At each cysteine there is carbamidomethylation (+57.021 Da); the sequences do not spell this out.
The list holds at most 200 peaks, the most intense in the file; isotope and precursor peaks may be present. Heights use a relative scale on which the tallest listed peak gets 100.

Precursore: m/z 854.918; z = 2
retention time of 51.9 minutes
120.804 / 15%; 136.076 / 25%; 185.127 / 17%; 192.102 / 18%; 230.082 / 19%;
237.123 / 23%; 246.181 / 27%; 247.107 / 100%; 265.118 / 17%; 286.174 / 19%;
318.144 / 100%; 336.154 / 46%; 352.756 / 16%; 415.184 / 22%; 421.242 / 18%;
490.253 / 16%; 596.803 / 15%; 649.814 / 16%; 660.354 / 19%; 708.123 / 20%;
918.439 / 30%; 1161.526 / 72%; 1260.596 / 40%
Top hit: YTALVDQEEK(+42.01)EDVK (0.99)
PTMs: acetylation on K10 | Formula: C74H117N17O29 | Explained intensity: 81% | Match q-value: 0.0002 | Source protein: ATP synthase peripheral stalk subunit d, mitochondrial (Atp5pd, Q9DCX2) | Location: 86-99 | Neutral mass: 1707.821 Da
Ions assigned:
136.076: Imm-Y
185.127: internal-AL
237.123: a2
246.181: y2
247.107: b2-18
265.118: b2
286.174: internal-TAL
318.144: b3-18
336.154: b3
415.184: internal-K(+42.01)ED
490.253: y4
660.354: y5
918.439: y7
1161.526: y9
1260.596: y10

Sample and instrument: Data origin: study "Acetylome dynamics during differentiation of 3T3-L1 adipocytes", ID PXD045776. Organism(s): Mus musculus. Experimental condition: strain: 3T3-L1; material: differentiating adipocyte cells; extract: acetyl-lysine peptide immunoaffinity enrichment. The digestion used trypsin. Run on Q Exactive HF.